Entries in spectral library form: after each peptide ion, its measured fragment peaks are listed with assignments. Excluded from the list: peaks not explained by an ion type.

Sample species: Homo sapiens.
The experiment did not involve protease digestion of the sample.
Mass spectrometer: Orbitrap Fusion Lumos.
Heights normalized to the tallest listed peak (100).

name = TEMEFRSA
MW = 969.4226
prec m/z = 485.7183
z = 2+
# ProductMz int annotation
102.055 1 E immonium
104.053 2 M immonium
120.081 4 F immonium
203.103 35 a2
213.088 2 b2-18
231.098 27 b2
233.096 1 internal EM-28
261.091 2 internal EM
333.189 3 y3
370.675 1 y6^2
480.259 21 y4
564.262 1 internal MEFR
591.291 3 y5-18
609.301 29 y5
740.343 100 y6
851.375 5 y7-18
869.386 12 y7
Match probability: 99%

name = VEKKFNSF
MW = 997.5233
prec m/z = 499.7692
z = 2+
# ProductMz int annotation
102.055 3 E immonium
120.081 8 F immonium
166.087 7 y1
201.124 21 a2
229.119 14 b2
235.108 2 y2-18
240.135 5 internal EK-18
253.119 9 y2
257.198 2 internal KK
258.146 4 internal EK
349.152 2 y3-18
490.765 3 precursor-18^2
632.380 3 b5
642.327 14 y5
729.395 2 b6-17
746.422 5 b6
752.410 3 y6-18
753.395 8 y6-17
770.422 55 y6
815.446 4 b7-18
833.455 8 b7
881.455 22 y7-18
882.441 5 y7-17
899.465 44 y7
998.534 100 precursor
Match probability: 99%